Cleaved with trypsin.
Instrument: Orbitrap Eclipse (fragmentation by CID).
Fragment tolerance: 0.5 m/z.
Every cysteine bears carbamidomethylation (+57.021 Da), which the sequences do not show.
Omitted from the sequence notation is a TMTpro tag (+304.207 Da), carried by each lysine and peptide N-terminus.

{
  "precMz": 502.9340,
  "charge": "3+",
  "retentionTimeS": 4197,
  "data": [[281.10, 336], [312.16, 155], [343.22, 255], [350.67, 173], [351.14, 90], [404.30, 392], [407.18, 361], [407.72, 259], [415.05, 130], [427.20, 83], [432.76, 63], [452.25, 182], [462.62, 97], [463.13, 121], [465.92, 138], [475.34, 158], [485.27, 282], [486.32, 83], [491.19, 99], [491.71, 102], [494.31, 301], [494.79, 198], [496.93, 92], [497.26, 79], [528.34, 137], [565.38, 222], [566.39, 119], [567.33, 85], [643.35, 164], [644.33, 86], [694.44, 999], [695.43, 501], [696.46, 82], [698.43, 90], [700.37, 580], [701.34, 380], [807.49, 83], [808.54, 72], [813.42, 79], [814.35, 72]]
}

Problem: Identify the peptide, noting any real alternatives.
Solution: FLEIGDTDHR (99%)

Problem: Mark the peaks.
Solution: 312.16 (y2), 350.67 (y6²⁺), 404.30 (b4²⁺), 407.18 (y7²⁺), 427.20 (y3), 432.76 (b5²⁺), 452.25 (b1), 496.93 (precursor-H2O³⁺), 528.34 (y4 or y9²⁺), 565.38 (b2), 643.35 (y5), 644.33 (y5+i), 694.44 (b3), 695.43 (b3+i), 700.37 (y6), 807.49 (b4), 813.42 (y7)

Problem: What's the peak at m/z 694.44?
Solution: At m/z 694.44: b3, corresponding to the first 3 residues (FLE), charge 1+.

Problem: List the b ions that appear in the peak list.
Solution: b1, b2, b3, b4 and b5.

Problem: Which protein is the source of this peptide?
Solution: Endonuclease/exonuclease/phosphatase domain-containing protein (KY5_4172c, A0A291QBL4), residues 314 to 323.